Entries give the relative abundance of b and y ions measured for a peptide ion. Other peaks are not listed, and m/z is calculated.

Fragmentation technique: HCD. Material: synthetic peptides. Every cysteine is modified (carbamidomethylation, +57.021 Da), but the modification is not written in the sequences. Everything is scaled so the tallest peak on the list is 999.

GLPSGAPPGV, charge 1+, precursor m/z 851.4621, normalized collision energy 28
272.160; 40 "y3"
369.213; 999 "y4"
440.250; 10 "y5"
483.256; 50 "b6"
580.309; 40 "b7"
681.357; 110 "y8"

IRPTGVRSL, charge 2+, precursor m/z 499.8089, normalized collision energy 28
132.102; 40 "y1"
219.134; 50 "y2"
270.192; 330 "b2"
365.216; 110 "y7^2"
390.746; 170 "b7^2"
434.262; 50 "b8^2"
443.267; 999 "y8^2"
531.325; 30 "y5"
624.383; 50 "b6"
729.425; 919 "y7"

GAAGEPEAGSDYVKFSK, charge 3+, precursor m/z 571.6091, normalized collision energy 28
129.066; 120 "b2"
200.103; 50 "b3"
234.145; 30 "y2"
257.124; 30 "b4"
381.213; 30 "y3"
386.167; 50 "b5"
509.308; 30 "y4"
515.764; 20 "y9^2"
551.282; 40 "y10^2"
608.377; 10 "y5"
615.804; 40 "y11^2"
664.330; 999 "y12^2"
728.851; 20 "y13^2"
757.362; 140 "y14^2"
771.440; 20 "y6"
792.881; 150 "y15^2"
886.467; 10 "y7"
973.499; 20 "y8"
1030.520; 50 "y9"
1101.557; 80 "y10"
1230.600; 20 "y11"
1327.653; 10 "y12"

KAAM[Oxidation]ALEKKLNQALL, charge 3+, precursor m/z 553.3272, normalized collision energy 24
132.102; 856 "y1"
245.186; 999 "y2"
301.670; 143 "b6^2"
489.249; 285 "b5"
671.879; 143 "b12^2"
707.398; 999 "b13^2"
763.940; 714 "b14^2"
765.440; 428 "y14^2"

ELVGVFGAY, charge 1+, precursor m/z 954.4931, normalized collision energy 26
182.081; 50 "y1"
243.134; 150 "b2"
253.118; 120 "y2"
310.140; 100 "y3"
342.202; 140 "b3"
399.224; 849 "b4"
457.208; 709 "y4"
498.292; 999 "b5"
556.277; 110 "y5"
613.298; 280 "y6"
645.361; 440 "b6"
702.382; 280 "b7"
712.366; 300 "y7"
773.419; 559 "b8"
825.451; 10 "y8"

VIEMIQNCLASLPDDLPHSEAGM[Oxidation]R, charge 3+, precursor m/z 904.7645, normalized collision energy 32
175.119; 90 "y1"
213.160; 689 "b2"
322.154; 20 "y2"
342.202; 999 "b3"
379.176; 60 "y3"
402.177; 120 "y7^2"
450.213; 120 "y4"
450.703; 170 "y8^2"
473.243; 509 "b4"
507.245; 70 "y9^2"
564.759; 70 "y10^2"
579.255; 80 "y5"
586.327; 120 "b5"
622.272; 30 "y11^2"
666.288; 200 "y6"
670.799; 789 "y12^2"
714.385; 40 "b6"
727.341; 160 "y13^2"
770.857; 130 "y14^2"
803.346; 100 "y7"
806.375; 160 "y15^2"
828.428; 40 "b7"
862.917; 70 "y16^2"
900.399; 749 "y8"
942.933; 60 "y17^2"
988.459; 40 "b8"
1013.483; 170 "y9"
1063.983; 40 "y19^2"
1120.525; 20 "y20^2"
1128.510; 90 "y10"
1172.580; 20 "b10"
1243.537; 50 "y11"
1250.567; 10 "y22^2"
1259.612; 30 "b11"
1340.590; 779 "y12"
1453.674; 70 "y13"
1540.706; 110 "y14"
1611.743; 70 "y15"

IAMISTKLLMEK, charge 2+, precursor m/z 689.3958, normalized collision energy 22
147.113; 200 "y1"
185.128; 400 "b2"
316.169; 400 "b3"
597.335; 999 "y10^2"
632.854; 599 "y11^2"
633.364; 599 "y5"
949.539; 599 "y8"
1193.663; 200 "y10"

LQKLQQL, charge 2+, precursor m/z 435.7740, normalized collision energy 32
132.102; 410 "y1"
242.150; 999 "b2"
260.160; 200 "y2"
306.197; 60 "b5^2"
388.219; 100 "y3"
483.329; 190 "b4"
501.303; 60 "y4"
611.388; 190 "b5"
629.398; 769 "y5"
739.446; 220 "b6"
757.457; 370 "y6"

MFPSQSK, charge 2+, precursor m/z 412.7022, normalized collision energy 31
147.113; 50 "y1"
234.145; 90 "y2"
273.648; 320 "y5^2"
279.116; 80 "b2"
347.182; 10 "y6^2"
362.203; 70 "y3"
449.235; 290 "y4"
546.288; 999 "y5"
693.357; 80 "y6"